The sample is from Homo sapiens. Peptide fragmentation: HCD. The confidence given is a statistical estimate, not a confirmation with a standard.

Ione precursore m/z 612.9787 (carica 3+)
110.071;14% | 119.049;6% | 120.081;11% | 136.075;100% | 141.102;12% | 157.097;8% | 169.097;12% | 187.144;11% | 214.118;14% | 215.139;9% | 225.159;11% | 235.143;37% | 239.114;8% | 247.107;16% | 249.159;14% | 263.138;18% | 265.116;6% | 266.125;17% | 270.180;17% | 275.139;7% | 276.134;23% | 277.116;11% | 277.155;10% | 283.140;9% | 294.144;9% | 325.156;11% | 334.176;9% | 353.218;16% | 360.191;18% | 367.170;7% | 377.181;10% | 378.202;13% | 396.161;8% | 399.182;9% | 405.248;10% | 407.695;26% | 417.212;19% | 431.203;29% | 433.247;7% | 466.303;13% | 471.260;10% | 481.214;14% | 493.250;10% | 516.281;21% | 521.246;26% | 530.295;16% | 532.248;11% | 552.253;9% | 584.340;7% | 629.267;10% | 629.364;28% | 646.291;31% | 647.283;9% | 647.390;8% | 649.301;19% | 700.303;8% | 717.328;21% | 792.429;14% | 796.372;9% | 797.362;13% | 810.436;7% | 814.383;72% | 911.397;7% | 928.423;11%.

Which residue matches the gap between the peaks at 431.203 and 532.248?
The separation is 101.045, consistent with threonine (T) at residue mass 101.048.

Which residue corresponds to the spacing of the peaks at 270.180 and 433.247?
Peak-to-peak difference 163.067; matches tyrosine (Y), residue mass 163.063.

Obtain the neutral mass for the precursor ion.
Take the m/z, subtract 1.00728, multiply what remains by 3, and you get 1835.914 Da.

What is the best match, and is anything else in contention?
VGLYTIYVNPANTHQF (confidence 99%)

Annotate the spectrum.
imm(Y) 136.08, y7 814.38, internal-YV-28 235.14, y5 646.29, y3 431.20, b6-18 629.36, y7^2 407.70, internal-PANTH 521.25, y2-18 276.13, y6 717.33, b5-18 516.28, internal-PANTHQ 649.30, internal-YV 263.14, internal-LYT-18 360.19, b3 270.18, internal-HQ 266.13, internal-YT-18 247.11, b7-18 792.43, internal-LY-28 249.16, internal-VN 214.12, imm(H) 110.07, internal-NTHQ 481.21, y7-17 797.36, internal-LYT 378.20, internal-PA 169.10, internal-PA-28 141.10, y2-17 277.12, y4 532.25, imm(F) 120.08, y8 928.42, internal-TI-28 187.14, internal-YVN 377.18, y5-17 629.27, internal-LY 277.16, a4 405.25, internal-TI 215.14, y7-17^2 399.18, internal-NPA 283.14, internal-GLY 334.18, y7-18 796.37, y2 294.14, b2 157.10, internal-TH 239.11, y6-17 700.30, b4 433.25, internal-THQ 367.17, b7 810.44, y8-17 911.40, internal-YT 265.12

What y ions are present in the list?
y2, y3, y4, y5, y6, y7 and y8.

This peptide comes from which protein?
DDB1- and CUL4-associated factor 8 (DCAF8, Q5TAQ9), residues 332 to 347.

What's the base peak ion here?
m/z 136.075 is identified as imm(Y), representing the immonium ion of tyrosine.